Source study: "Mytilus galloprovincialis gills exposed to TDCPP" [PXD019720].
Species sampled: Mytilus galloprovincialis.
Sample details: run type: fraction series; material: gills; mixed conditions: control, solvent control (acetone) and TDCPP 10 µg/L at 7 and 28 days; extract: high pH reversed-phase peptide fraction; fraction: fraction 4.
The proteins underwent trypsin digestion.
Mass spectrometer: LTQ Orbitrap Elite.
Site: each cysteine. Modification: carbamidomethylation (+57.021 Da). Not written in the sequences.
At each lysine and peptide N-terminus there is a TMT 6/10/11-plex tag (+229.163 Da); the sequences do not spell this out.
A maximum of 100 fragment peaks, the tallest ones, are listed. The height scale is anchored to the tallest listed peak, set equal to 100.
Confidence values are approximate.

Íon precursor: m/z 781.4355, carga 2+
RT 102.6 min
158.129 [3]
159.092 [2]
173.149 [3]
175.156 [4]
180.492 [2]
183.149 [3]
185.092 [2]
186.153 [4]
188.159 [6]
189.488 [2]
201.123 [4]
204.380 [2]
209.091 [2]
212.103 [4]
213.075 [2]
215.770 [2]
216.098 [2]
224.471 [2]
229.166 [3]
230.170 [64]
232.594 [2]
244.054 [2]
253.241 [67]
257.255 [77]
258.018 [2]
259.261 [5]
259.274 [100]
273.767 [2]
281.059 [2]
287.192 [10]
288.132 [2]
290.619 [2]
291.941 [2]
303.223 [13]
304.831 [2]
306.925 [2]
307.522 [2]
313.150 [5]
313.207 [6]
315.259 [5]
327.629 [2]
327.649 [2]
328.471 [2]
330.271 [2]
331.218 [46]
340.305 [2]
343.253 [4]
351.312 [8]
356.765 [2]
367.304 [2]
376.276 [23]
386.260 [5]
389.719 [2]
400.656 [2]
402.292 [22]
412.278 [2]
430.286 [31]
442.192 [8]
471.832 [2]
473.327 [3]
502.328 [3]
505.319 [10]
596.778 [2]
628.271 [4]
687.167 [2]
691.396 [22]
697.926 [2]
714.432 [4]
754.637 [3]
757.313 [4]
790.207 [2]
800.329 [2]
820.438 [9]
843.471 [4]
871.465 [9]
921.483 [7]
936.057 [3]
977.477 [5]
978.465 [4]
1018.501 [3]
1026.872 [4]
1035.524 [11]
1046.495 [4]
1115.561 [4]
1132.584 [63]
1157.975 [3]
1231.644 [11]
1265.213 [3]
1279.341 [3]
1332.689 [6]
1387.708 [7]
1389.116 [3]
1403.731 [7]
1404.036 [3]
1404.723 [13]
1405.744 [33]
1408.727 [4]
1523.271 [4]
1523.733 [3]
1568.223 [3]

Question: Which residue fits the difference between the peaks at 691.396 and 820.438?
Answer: For a gap of 129.042, the match is glutamate (E), with residue mass 129.043.

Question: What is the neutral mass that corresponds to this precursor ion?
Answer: Subtract 1.00728 from the m/z and multiply the result by 2: 1560.856 Da.

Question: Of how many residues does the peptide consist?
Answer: Peptide length = 9 residues.

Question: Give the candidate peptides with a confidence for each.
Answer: TVPNTEWEK - high

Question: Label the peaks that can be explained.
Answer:
| m/z | ion |
|---|---|
| 159.092 | immonium W |
| 230.170 | cleaved tag |
| 303.223 | a1+ |
| 313.150 | internal PNT |
| 331.218 | b1+ |
| 376.276 | y1+ |
| 402.292 | a2+ |
| 412.278 | b2-H2O+ |
| 430.286 | b2+ |
| 442.192 | internal PNTE |
| 505.319 | y2+ |
| 628.271 | internal PNTEW |
| 691.396 | y3+ |
| 757.313 | internal PNTEWE |
| 820.438 | y4+ |
| 843.471 | a6+ |
| 871.465 | b6+ |
| 921.483 | y5+ |
| 1018.501 | y6-NH3+ |
| 1035.524 | y6+ |
| 1115.561 | y7-NH3+ |
| 1132.584 | y7+ |
| 1231.644 | y8+ |

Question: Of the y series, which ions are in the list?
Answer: y1, y2, y3, y4, y5, y6, y7 and y8.

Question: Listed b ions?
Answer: b1, b2 and b6.